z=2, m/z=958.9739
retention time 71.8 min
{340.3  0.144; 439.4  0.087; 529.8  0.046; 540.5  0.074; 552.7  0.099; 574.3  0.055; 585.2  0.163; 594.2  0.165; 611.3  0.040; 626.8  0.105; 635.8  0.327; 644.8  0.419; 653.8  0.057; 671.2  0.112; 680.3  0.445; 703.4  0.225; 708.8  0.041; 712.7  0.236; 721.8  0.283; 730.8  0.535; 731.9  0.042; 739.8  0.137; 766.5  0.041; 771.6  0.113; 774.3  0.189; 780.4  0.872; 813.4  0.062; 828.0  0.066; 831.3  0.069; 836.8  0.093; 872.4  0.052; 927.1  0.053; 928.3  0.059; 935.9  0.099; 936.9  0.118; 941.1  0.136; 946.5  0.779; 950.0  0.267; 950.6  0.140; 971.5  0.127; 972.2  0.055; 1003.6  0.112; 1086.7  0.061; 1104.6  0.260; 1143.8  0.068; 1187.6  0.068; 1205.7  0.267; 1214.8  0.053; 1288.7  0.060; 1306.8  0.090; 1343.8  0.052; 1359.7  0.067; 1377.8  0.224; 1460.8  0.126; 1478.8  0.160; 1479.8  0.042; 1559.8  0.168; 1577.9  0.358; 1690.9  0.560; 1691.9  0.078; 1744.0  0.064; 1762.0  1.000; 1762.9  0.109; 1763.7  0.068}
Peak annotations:
340.3	y3
439.4	y4
540.5	y5
712.7	y7
971.5	y10
1143.8	y12
1214.8	y13
1343.8	y14
574.3	b3
703.4	b4
774.3	b5
946.5	b7
1003.6	b8
1104.6	b9
1205.7	b10
1306.8	b11
1377.8	b12
1478.8	b13
1577.9	b14
1690.9	b15
1762.0	b16
1187.6	b10-H2O
1288.7	b11-H2O
1359.7	b12-H2O
1460.8	b13-H2O
1559.8	b14-H2O
1744.0	b16-H2O
950.0	p-H2O++
1479.8	b13 iso1
1691.9	b15 iso1
1762.9	b16 iso1
Proposed peptide: [TMT6plex]-TNEEAGDGTTTATVLAH, very high
Monoisotopic mass: 1915.9326 Da
Precursor mass error: +0.3 ppm
Share of listed intensity explained: 54%
Backbone bonds with an ion: 13 of 16
Source protein: Chaperonin 60 (PAPYR_10635, B0F464)
Residues: 96-112
Organism: Paratrimastix pyriformis
Residues whose order the peaks leave open: T1-E3, G6-D7

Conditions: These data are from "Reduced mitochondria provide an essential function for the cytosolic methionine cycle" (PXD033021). Material from Paratrimastix pyriformis was analysed. Differential centrifugation fractions (9 pellets plus cytosol); SP3 trypsin digestion; TMT10plex labelling; pooled and high-pH reversed-phase fractionated into 8 fractions; nanoLC on 50 cm EASY-Spray column, Orbitrap Fusion SPS-MS3. Experimental condition: material: cells; tmt channels: differential centrifugation subcellular fractions (LOPIT). Digestion: trypsin. Data were collected with CID fragmentation on Orbitrap Fusion. Low-resolution MS/MS; allow 0.5 m/z on fragment masses.